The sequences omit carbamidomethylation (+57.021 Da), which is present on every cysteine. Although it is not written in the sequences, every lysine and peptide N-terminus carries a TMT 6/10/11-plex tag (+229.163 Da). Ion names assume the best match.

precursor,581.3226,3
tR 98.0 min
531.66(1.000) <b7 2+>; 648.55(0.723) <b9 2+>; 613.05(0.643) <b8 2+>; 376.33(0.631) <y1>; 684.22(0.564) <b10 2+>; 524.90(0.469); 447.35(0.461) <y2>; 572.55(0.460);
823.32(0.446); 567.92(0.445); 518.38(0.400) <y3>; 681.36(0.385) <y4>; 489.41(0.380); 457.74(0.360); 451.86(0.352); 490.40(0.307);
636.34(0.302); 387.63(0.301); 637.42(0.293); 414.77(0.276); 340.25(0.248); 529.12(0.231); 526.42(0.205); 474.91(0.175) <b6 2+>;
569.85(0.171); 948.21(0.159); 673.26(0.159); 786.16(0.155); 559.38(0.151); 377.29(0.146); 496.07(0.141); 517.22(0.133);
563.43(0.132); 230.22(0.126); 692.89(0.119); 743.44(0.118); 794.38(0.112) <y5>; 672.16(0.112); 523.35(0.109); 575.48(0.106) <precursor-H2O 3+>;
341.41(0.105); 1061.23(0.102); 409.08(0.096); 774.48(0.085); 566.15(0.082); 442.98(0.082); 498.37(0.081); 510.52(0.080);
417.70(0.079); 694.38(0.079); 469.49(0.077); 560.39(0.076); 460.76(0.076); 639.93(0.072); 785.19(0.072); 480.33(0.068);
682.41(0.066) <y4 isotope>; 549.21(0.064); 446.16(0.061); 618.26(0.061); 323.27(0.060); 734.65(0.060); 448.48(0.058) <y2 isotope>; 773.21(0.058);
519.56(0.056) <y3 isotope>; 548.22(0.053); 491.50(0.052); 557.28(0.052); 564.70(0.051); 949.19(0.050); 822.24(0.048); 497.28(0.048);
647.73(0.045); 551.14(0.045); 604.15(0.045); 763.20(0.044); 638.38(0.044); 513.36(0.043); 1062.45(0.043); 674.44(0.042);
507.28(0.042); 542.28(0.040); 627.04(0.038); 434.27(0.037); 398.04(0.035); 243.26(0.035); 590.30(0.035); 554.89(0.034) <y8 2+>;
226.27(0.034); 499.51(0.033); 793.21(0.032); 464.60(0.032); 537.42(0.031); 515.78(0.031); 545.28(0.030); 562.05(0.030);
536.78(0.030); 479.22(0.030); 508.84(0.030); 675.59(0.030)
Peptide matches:
* FQEEANIYAAK - 0.50
* FQEEANLYAAK - 0.50

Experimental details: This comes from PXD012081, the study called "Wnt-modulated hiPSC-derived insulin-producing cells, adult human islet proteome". Organism(s): Homo sapiens. Recorded for this sample: run type: fraction series; material: hiPSC-derived pancreatic endocrine cells and adult pancreatic islets (mixed in TMT pool); extract: basic pH reversed-phase peptide fraction. Enzyme: trypsin. Instrument: Orbitrap Fusion (fragmentation by CID). Expect fragment mass errors of up to 0.5 m/z.